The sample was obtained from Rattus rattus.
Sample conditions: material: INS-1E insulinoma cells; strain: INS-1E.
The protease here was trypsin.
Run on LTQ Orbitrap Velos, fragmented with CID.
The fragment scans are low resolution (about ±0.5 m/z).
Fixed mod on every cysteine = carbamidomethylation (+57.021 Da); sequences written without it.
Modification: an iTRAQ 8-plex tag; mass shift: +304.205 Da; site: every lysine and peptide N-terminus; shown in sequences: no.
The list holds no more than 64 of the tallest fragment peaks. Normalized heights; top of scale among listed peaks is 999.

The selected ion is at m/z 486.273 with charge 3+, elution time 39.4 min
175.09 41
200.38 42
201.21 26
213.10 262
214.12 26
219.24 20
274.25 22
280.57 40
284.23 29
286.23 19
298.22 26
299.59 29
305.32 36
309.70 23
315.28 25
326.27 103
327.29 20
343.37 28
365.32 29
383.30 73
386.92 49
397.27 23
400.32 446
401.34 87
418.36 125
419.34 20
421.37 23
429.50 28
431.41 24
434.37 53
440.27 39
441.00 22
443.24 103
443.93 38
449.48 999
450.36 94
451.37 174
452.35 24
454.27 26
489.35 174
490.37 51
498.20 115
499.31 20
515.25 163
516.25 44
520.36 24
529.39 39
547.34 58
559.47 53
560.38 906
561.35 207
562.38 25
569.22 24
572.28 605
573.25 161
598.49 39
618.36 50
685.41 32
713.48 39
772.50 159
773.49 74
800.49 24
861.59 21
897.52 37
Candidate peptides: {"LAAPDLGDPQR": 0.99}
Mods: only the fixed ones; Elemental formula: C56[13C]7H105N18[15N]O20; Intensity explained: 72%; From protein: PRA1 family protein (Praf2, A0A0G2JTX2); Location: 22-32; Order not shown by the fragments: P9-Q10
Labelled peaks:
y1: 175.09
y6(2+): 343.37
y3: 400.32
y3 M+1: 401.34
b1: 418.36
b1 M+1: 419.34
b6(2+): 443.24
y8(2+): 449.48
b2: 489.35
b2 M+1: 490.37
y4-17: 498.20
y4-17 M+1: 499.31
y4: 515.25
y4 M+1: 516.25
b3: 560.38
b3 M+1: 561.35
y5: 572.28
y5 M+1: 573.25
y6: 685.41
b5: 772.50
b5 M+1: 773.49
y7: 800.49
y8: 897.52